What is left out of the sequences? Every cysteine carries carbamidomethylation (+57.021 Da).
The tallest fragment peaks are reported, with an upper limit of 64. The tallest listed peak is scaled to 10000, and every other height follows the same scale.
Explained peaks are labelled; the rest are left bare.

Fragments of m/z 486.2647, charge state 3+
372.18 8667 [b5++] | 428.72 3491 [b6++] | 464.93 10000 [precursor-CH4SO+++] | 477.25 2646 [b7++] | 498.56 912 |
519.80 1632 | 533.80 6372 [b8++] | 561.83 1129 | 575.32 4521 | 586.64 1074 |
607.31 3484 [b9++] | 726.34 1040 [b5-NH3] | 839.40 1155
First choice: WRREDIPIM(+15.99)PK
Confidence: 99%
Calculated monoisotopic mass: 1455.7657 Da
Mass error: +4.5 ppm
Bond coverage: 5 of 10

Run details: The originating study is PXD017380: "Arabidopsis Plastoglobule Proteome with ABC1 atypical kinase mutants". Taxonomy: Arabidopsis thaliana. Sample details: strain: Col-0; time: 2.5 weeks growth; medium: soil, 16 hour photoperiod. Protein digestion was performed with trypsin. Data acquired on Q Exactive.